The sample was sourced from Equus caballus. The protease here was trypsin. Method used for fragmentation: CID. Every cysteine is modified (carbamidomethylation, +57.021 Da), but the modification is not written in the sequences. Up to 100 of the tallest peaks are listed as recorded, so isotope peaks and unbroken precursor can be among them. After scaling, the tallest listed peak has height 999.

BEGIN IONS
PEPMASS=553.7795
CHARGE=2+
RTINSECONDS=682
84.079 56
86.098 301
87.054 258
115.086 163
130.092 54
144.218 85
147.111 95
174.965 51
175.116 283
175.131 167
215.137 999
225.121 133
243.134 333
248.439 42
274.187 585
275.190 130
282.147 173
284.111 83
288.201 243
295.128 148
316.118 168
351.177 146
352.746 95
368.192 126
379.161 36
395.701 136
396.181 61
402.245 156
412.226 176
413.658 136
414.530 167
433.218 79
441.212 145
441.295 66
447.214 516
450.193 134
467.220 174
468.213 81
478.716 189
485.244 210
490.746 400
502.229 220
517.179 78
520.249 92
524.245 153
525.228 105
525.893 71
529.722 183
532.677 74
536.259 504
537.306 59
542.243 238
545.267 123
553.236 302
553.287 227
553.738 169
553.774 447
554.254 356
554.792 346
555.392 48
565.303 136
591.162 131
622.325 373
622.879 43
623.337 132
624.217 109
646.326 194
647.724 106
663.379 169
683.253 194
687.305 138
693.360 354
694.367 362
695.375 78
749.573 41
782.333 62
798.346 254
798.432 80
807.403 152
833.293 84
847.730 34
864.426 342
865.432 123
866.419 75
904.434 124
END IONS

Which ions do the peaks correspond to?
175.116 y(1)+ +R, 274.187 y(2)+ +V, 402.245 y(3)+ +Q, 565.303 y(4)+ +Y, 622.325 y(5)+ +G, 693.360 y(6)+ +A, 807.403 y(7)+ +N, 864.426 y(8)+ +G, 243.134 b(2)+ +EL, 485.244 b(5)+ +GNA, 542.243 b(6)+ +G, 395.701 y(7)-NH3++, 225.121 b(2)-H2O+, 282.147 b(3)-H2O+, 396.181 b(4)-H2O+, 467.220 b(5)-H2O+, 468.213 b(5)-NH3+, 524.245 b(6)-H2O+, 525.228 b(6)-NH3+, 687.305 b(7)-H2O+, 215.137 a(2)+, 545.267 prec-NH3++, 553.774 prec++, 86.098 L/I immonium, 87.054 N immonium, 275.190 y(2)+ iso1, 865.432 y(8)+ iso1

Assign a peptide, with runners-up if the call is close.
ELGNAGYQVR
ID confidence: 0.99

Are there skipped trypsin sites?
None.

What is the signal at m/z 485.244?
The peak at m/z 485.244 comes from b(5)+, that is, the first 5 residues (ELGNA), charge 1+.